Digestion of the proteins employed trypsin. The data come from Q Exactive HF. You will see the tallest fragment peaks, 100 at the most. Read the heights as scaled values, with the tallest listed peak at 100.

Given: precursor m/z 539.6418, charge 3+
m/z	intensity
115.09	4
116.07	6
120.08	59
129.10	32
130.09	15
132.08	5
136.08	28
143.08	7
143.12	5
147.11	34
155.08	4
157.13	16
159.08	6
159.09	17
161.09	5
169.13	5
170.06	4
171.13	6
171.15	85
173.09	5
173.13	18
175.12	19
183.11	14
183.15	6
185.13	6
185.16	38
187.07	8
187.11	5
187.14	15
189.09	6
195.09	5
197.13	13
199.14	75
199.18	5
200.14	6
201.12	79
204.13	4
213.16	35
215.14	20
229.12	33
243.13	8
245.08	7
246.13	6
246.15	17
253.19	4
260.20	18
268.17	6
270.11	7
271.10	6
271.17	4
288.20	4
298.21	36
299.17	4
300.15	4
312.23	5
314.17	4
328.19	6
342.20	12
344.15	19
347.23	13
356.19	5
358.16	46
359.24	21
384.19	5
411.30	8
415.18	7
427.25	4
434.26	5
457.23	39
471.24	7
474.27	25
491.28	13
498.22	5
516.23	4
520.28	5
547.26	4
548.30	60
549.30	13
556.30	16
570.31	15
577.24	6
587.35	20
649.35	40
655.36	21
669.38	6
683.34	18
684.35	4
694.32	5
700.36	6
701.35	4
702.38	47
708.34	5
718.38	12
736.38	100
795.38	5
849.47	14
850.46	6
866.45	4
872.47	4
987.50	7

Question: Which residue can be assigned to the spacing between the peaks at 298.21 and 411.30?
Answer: Gap 113.09: leucine or isoleucine (L/I), residue mass 113.08.

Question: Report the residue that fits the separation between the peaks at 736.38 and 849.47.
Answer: A gap of 113.09 fits leucine or isoleucine (L/I), residue mass 113.08.

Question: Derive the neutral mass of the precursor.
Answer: 1615.904 Da, where the mass equals 3 times (m/z − 1.00728).

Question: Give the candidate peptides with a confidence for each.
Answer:
1. VVVIEDLISTGGSSLK (prob. 95%)
2. IVVVEDLISTGGSSLK (prob. 5%)

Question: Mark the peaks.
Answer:
129.10: y1-18
130.09: y1-17
147.11: y1
171.15: a2
199.14: b2
260.20: y2
298.21: b3
312.23: int VVI
342.20: int VIE
347.23: y3
358.16: int IED
411.30: b4
434.26: y4
457.23: int VIED
471.24: int IEDL
491.28: y5
548.30: y6
649.35: y7
655.36: b6
718.38: y8-18
736.38: y8
849.47: y9

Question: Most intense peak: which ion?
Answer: The signal at m/z 736.38 corresponds to y8, namely the last 8 residues (STGGSSLK), charge 1+.